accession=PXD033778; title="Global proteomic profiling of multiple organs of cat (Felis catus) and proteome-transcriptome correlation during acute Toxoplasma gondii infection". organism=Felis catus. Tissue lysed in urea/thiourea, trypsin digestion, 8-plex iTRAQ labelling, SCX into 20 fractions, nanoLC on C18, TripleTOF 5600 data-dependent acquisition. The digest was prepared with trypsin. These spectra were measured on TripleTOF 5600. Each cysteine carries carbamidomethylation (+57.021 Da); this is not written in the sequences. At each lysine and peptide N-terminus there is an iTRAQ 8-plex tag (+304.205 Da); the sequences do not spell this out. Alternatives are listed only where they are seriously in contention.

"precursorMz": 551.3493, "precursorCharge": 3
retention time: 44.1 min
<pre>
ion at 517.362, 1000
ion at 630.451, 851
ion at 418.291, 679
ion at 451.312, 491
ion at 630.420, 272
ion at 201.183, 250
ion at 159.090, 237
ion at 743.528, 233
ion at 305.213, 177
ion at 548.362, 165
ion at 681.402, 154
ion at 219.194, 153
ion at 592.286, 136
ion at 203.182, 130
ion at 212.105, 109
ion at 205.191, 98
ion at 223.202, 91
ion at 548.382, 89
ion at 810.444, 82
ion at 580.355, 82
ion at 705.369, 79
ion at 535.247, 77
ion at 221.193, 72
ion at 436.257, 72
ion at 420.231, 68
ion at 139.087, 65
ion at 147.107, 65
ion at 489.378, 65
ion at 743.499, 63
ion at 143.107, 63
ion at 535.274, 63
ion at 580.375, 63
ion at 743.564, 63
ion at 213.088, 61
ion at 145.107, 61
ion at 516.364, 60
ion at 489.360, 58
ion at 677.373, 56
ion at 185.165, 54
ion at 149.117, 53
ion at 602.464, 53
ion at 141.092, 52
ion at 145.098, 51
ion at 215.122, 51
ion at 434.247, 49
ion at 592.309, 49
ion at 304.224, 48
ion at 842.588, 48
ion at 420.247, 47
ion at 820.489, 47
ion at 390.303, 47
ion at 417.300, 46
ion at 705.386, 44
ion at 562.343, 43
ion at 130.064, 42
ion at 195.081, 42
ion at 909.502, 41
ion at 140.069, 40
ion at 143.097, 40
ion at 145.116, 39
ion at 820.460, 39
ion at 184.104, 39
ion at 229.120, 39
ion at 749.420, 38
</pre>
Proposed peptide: LVILVETEK (very strong)
Modifications: only the fixed ones
Molecular formula: C62[13C]14H134N16[15N]2O21
Calculated monoisotopic mass: 1651.0381 Da
Precursor error: -7.3 ppm
Explained intensity: 49%
Backbone bonds with an ion: 8 of 8
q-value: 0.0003
Species: Felis catus
Neutral mass: 1651.026 Da
Stretches of unproven order: none
Peak annotations:
<pre>
ion at 517.362, 1000 "b2"
ion at 630.451, 851 "b3"
ion at 418.291, 679 "b1"
ion at 451.312, 491 "y1"
ion at 630.420, 272 "?"
ion at 201.183, 250 "?"
ion at 159.090, 237 "?"
ion at 743.528, 233 "b4"
ion at 305.213, 177 "?"
ion at 548.362, 165 "?"
ion at 681.402, 154 "y3"
ion at 219.194, 153 "?"
ion at 592.286, 136 "?"
ion at 203.182, 130 "?"
ion at 212.105, 109 "?"
ion at 205.191, 98 "?"
ion at 223.202, 91 "?"
ion at 548.382, 89 "?"
ion at 810.444, 82 "y4"
ion at 580.355, 82 "y2"
ion at 705.369, 79 "?"
ion at 535.247, 77 "?"
ion at 221.193, 72 "?"
ion at 436.257, 72 "?"
ion at 420.231, 68 "?"
ion at 139.087, 65 "?"
ion at 147.107, 65 "?"
ion at 489.378, 65 "?"
ion at 743.499, 63 "?"
ion at 143.107, 63 "?"
ion at 535.274, 63 "?"
ion at 580.375, 63 "?"
ion at 743.564, 63 "?"
ion at 213.088, 61 "?"
ion at 145.107, 61 "?"
ion at 516.364, 60 "?"
ion at 489.360, 58 "a2"
ion at 677.373, 56 "?"
ion at 185.165, 54 "?"
ion at 149.117, 53 "?"
ion at 602.464, 53 "?"
ion at 141.092, 52 "?"
ion at 145.098, 51 "?"
ion at 215.122, 51 "?"
ion at 434.247, 49 "?"
ion at 592.309, 49 "?"
ion at 304.224, 48 "?"
ion at 842.588, 48 "b5"
ion at 420.247, 47 "?"
ion at 820.489, 47 "?"
ion at 390.303, 47 "a1"
ion at 417.300, 46 "?"
ion at 705.386, 44 "?"
ion at 562.343, 43 "y2-H2O"
ion at 130.064, 42 "?"
ion at 195.081, 42 "?"
ion at 909.502, 41 "y5"
ion at 140.069, 40 "?"
ion at 143.097, 40 "?"
ion at 145.116, 39 "?"
ion at 820.460, 39 "?"
ion at 184.104, 39 "?"
ion at 229.120, 39 "?"
ion at 749.420, 38 "?"
</pre>